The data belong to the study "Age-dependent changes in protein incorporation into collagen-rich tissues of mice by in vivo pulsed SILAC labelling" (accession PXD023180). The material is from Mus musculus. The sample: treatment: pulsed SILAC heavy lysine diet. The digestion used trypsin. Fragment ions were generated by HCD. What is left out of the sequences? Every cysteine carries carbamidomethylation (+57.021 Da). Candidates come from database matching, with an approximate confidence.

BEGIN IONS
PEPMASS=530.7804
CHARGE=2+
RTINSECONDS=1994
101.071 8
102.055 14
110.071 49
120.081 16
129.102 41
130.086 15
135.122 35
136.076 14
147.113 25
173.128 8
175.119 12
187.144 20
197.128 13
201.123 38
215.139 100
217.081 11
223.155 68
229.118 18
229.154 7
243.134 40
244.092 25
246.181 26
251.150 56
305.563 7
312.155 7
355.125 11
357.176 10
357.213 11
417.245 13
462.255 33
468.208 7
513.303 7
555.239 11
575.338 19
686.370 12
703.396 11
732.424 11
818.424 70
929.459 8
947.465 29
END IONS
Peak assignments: Imm-Q (101.071); Imm-E (102.055); y1-H2O (129.102); y1-NH3 (130.086); y1 (147.113); internal-LS-CO (173.128); internal-LS (201.123); a2 (215.139); internal-SE (217.081); internal-EV (229.118); y2-NH3 (229.154); b2 (243.134); internal-DQ (244.092); y2 (246.181); internal-DQL (357.176); y3-H2O (357.213); y4 (462.255); b4-H2O (468.208); y5 (575.338); y6-NH3 (686.370); y6 (703.396); y7 (818.424); y8-H2O (929.459); y8 (947.465)
Candidate: LEDQLSEVK
Confidence: confident, 99%
Mods: none
Monoisotopic mass: 1059.5448 Da
Error: +1.4 ppm
Share of listed intensity explained: 63%
Bond coverage: 7 of 8
From protein: Myosin-4 (Myh4, Q5SX39)
Organism: Mus musculus
Residues the ladder does not order: S6-E7